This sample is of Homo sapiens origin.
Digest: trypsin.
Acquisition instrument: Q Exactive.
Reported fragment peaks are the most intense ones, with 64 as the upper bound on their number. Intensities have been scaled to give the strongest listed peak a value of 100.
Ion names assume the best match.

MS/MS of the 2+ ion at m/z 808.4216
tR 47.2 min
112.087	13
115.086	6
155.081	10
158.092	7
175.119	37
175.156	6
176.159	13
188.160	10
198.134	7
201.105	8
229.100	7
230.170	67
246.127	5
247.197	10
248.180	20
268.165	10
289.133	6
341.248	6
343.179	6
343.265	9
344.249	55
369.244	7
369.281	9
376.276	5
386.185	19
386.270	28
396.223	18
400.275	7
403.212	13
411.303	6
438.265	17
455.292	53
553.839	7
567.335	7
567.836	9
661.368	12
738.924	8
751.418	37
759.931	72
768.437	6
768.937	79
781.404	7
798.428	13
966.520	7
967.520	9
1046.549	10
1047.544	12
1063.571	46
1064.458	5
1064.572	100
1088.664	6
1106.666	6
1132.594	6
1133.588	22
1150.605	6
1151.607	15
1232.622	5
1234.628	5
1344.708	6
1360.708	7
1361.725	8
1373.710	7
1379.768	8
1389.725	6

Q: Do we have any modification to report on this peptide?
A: Yes - a TMT 6/10/11-plex tag on the N-terminus and phosphorylation on S2.

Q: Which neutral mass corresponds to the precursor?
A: Taking the proton mass 1.00728 off the m/z and then multiplying by 2 gives 1614.829 Da.

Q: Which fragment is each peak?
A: R-NH3 immonium at 112.087, y1-NH3 at 158.092, y1 at 175.119, tag ion at 230.170, int. PGL at 268.165, y2-NH3 at 289.133, y3-NH3 at 386.185, b1 at 386.270, int. PGLQ at 396.223, y3 at 403.212, b2-H3PO4 at 455.292, y7-NH3 at 781.404, y7 at 798.428, y9 at 966.520, y10-NH3 at 1046.549, y10-NH3 13C at 1047.544, y10 at 1063.571, y11-H3PO4 at 1132.594

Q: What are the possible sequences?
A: (tmt)-RS(ph)PPAPGLQPMR (very high, 99%)

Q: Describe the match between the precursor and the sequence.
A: Theoretical m/z = 808.4207, thus error = +1.1 ppm.